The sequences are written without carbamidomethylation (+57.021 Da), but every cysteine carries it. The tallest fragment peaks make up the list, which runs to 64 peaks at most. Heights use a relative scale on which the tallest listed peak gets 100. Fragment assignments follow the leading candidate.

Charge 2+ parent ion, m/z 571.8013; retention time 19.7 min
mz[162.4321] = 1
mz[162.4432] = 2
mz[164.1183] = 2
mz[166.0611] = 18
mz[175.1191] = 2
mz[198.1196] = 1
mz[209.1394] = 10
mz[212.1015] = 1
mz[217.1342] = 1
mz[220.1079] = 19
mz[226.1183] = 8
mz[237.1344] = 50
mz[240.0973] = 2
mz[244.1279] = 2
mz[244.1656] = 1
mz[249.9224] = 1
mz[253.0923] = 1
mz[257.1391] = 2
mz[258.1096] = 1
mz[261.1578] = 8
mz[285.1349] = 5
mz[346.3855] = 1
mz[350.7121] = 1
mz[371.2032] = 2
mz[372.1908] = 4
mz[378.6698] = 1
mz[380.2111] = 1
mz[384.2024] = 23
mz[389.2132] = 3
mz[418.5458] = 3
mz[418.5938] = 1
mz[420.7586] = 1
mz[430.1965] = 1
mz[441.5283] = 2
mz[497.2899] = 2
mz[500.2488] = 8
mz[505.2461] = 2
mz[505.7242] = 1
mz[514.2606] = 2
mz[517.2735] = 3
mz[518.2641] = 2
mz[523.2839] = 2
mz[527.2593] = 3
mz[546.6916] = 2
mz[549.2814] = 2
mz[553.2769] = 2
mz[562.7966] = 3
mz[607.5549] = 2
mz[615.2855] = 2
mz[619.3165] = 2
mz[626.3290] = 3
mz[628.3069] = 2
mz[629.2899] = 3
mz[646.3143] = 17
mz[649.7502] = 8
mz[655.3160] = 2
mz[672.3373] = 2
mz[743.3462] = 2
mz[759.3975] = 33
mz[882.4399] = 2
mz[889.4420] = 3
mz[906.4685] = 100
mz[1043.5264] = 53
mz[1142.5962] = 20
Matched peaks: y2 (261.1578), y3 (389.2132), y4 (517.2735), y5 (646.3143), y6 (759.3975), y7 (906.4685), y8 (1043.5264), b2 (237.1344), b3 (384.2024), b4 (497.2899), b5 (626.3290), b7 (882.4399), y2-17 (244.1279), y3-18 (371.2032), y3-17 (372.1908), y4-17 (500.2488), y5-18 (628.3069), y5-17 (629.2899), y7-17 (889.4420), a2 (209.1394), p-18^2 (562.7966), p (1142.5962), internal EQ-18 (240.0973), internal HF-28 (257.1391), internal EQ (258.1096), internal HF (285.1349), internal FLEQ (518.2641), internal HFLE (527.2593)
Top hit: VHFLEQQNK - 99%
Precursor mass error: +0.0 ppm; Matched intensity: 78%; Bond coverage: 7 of 8; Measured neutral mass: 1141.588 Da; Order not shown by the fragments: N8-K9

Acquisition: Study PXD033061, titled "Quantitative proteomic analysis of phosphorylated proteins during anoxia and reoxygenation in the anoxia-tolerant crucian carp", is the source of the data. The sample comes from Carassius carassius. The sample: material: brain; extract: phosphopeptides (TiO2 enrichment). Cleavage enzyme: trypsin. The measurements were made on Q Exactive.